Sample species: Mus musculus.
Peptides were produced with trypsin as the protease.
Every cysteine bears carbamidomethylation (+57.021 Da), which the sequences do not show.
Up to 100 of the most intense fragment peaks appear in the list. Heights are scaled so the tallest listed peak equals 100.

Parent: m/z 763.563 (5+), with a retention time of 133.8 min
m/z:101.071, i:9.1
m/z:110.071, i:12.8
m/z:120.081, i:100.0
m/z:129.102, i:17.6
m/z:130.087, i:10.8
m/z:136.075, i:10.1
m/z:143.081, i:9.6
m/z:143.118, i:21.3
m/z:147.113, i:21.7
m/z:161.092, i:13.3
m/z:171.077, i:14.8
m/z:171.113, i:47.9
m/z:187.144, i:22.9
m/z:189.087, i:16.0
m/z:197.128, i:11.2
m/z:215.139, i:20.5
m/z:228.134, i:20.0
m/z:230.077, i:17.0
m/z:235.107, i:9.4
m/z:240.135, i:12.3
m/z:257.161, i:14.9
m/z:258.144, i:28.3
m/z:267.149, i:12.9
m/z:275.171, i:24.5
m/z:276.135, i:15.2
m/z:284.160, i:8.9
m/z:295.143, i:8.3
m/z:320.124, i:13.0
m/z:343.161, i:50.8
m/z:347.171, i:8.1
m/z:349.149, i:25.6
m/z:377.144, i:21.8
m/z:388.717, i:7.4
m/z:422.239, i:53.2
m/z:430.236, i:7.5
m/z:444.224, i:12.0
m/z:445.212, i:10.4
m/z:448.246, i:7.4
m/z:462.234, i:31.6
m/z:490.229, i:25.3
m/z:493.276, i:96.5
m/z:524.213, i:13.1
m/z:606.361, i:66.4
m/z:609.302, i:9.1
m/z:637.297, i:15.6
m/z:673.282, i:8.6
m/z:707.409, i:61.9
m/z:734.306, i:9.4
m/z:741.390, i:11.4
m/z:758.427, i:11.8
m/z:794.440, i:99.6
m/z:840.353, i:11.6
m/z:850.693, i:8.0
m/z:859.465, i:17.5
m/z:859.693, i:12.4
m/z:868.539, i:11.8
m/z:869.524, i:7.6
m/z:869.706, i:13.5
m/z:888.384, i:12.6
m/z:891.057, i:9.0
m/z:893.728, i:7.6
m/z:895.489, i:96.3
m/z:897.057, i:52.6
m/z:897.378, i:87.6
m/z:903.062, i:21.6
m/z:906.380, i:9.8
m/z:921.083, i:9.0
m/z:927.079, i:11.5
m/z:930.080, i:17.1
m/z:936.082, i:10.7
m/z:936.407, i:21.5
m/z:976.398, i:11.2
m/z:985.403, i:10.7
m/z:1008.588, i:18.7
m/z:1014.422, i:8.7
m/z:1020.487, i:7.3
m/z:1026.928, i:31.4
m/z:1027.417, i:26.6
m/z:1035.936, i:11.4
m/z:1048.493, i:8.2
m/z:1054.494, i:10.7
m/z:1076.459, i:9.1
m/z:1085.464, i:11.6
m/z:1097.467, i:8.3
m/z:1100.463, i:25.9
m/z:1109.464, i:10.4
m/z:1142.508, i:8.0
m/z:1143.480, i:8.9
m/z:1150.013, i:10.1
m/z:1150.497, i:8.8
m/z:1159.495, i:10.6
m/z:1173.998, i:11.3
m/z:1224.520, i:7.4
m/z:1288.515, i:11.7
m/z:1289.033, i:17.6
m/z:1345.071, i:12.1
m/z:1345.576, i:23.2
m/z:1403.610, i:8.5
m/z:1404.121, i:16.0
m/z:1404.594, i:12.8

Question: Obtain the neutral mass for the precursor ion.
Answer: Computed: 3812.779 Da. Method: (m/z − 1.00728) × 5.

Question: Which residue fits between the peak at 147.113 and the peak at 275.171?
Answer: The residue matching the gap of 128.058 is glutamine (Q), residue mass 128.059.

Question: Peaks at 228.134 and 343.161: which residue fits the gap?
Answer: Spacing 115.027 -> aspartate (D), residue mass 115.027.

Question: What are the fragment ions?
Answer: 147.113: y1 +K, 275.171: y2 +Q, 422.239: y3 +F, 493.276: y4 +A, 606.361: y5 +L, 707.409: y6 +T, 794.440: y7 +S, 895.489: y8 +T, 448.246: y8++, 171.113: b2 +LG, 228.134: b3 +G, 343.161: b4 +D, 490.229: b5 +F, 637.297: b6 +F, 1224.520: b20++, 903.062: b23+++ +TGT, 1403.610: b24++ +V, 936.082: b24+++, 129.102: y1-H2O, 130.087: y1-NH3, 257.161: y2-H2O, 258.144: y2-NH3, 388.717: y7-H2O++, 1345.071: b23-H2O++, 1345.576: b23-NH3++, 143.118: a2, 462.234: a5, 609.302: a6, 161.092: int TS-CO, 171.077: int TS-H2O, 187.144: int LT-CO, 189.087: int TS, 197.128: int LT-H2O, 215.139: int LT, 230.077: int GGD, 267.149: int FF-CO, 276.135: int FQ, 295.143: int FF, 320.124: int GDF, 347.171: int AFQ, 377.144: int GGDF, 101.071: immonium Q, 110.071: immonium H, 120.081: immonium F, 136.075: immonium Y, 1404.121: b24++ 13C

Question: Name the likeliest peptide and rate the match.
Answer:
1) LGGDFFTDEDEHVIQHCFHYTGTVLTSTLAFQK: 99%

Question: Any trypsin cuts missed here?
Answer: No missed sites.